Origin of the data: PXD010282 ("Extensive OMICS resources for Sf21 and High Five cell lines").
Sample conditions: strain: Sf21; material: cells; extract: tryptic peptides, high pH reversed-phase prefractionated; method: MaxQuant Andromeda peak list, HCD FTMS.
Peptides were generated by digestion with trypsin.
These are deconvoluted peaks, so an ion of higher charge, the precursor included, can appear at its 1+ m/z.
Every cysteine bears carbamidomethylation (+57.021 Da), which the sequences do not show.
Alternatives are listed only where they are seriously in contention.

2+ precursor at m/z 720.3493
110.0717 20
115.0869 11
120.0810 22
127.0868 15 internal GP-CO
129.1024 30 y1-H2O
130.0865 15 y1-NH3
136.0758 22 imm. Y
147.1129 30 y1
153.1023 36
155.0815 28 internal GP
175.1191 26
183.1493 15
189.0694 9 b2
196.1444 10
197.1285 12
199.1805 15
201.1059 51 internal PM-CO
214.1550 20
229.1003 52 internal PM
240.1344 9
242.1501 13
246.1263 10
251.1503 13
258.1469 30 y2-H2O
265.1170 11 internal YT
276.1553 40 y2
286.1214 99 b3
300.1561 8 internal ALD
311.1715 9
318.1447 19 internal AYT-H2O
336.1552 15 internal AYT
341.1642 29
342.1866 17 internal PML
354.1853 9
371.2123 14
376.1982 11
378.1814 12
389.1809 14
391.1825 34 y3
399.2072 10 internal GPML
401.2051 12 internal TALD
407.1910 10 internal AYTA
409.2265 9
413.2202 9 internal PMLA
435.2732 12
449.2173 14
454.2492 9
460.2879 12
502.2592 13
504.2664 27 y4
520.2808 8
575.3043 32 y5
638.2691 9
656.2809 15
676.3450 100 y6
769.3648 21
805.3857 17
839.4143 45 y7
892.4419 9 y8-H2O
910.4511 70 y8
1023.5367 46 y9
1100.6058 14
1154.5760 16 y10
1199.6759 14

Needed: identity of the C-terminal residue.
The residue is lysine (K).

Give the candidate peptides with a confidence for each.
{"MGPMLAYTALDEK": "very strong, 99%"}

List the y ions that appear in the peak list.
y1, y2, y3, y4, y5, y6, y7, y8, y9 and y10.